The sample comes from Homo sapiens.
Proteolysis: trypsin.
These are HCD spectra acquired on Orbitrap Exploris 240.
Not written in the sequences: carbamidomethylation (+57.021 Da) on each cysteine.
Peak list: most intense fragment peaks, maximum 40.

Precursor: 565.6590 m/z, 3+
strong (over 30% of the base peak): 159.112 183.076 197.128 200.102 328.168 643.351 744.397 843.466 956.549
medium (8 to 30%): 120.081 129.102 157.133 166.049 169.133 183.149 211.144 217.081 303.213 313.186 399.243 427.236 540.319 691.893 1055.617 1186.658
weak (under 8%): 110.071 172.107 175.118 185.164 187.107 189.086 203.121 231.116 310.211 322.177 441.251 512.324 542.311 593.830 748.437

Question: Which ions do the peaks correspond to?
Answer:
* 129.102 = y1-H2O
* 169.133 = int. PV-CO
* 172.107 = a2
* 183.076 = b2-NH3
* 183.149 = int. LP-CO
* 197.128 = int. PV
* 200.102 = b2
* 203.121 = int. VM-CO
* 211.144 = int. LP
* 231.116 = int. VM
* 303.213 = y2
* 310.211 = int. LPV
* 313.186 = b3
* 322.177 = y5++
* 328.168 = int. PVM
* 427.236 = int. PVMV
* 441.251 = int. LPVM
* 540.319 = int. PVMVI
* 593.830 = y10++
* 643.351 = y5
* 691.893 = y12++
* 744.397 = y6
* 748.437 = y13++
* 843.466 = y7
* 956.549 = y8
* 1055.617 = y9
* 1186.658 = y10

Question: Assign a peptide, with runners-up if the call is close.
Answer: AQLPVMVIVTPQDRK
Est. probability: 99%

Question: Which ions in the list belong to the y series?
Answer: y2, y5, y6, y7, y8, y9, y10, y12 and y13.

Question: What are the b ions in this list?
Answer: b2 and b3.

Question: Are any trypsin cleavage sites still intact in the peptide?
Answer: 1, located after R14.